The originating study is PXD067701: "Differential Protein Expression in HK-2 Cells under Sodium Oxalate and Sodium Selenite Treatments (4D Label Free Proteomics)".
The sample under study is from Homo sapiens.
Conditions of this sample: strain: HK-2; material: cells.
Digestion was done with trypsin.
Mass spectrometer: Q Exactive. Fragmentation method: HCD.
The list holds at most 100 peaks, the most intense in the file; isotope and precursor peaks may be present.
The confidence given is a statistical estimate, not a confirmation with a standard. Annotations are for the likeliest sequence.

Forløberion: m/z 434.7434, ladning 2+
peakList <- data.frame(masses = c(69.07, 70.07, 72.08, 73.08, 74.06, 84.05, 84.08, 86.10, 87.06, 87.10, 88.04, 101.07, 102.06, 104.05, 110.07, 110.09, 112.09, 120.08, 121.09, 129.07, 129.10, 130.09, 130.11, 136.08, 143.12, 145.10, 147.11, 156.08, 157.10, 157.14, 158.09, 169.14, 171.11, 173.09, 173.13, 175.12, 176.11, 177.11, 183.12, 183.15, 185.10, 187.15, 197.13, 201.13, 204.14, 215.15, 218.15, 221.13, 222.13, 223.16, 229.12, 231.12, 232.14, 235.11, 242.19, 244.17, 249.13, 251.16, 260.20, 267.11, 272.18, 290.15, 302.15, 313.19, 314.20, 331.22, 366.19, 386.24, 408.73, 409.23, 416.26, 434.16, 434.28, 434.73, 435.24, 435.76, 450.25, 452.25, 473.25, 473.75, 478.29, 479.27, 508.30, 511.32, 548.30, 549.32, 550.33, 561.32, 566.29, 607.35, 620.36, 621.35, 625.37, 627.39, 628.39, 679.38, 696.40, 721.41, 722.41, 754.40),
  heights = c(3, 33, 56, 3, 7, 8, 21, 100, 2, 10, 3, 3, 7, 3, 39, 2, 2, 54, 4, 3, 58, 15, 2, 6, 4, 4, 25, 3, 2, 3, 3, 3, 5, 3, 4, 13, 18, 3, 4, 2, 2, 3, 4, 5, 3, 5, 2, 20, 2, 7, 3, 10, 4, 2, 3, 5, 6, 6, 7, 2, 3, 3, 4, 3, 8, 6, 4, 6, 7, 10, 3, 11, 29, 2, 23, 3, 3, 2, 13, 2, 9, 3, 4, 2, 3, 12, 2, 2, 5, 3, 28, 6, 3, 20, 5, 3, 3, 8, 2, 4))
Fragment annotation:
- 175.12: y1 +R
- 232.14: y2 +G
- 331.22: y3 +V
- 478.29: y4 +F
- 549.32: y5 +A
- 620.36: y6 +A
- 721.41: y7 +T
- 249.13: b2 +FT
- 158.09: y1-NH3
- 231.12: b2-H2O
- 302.15: b3-H2O
- 221.13: a2
- 290.15: int AAF
- 72.08: imm(V)
- 74.06: imm(T)
- 112.09: imm(R-NH3)
- 120.08: imm(F)
- 73.08: imm(V) isotope
- 121.09: imm(F) isotope
- 222.13: a2 isotope
- 550.33: y5 isotope
First choice: FTAAFVGR
Reliability: fairly confident
PTMs: none
Theoretical neutral mass: 867.4603 Da
Intensity explained: 28%
Backbone bonds with an ion: 7 of 7
Taxon: Homo sapiens
Residues the ladder does not order: none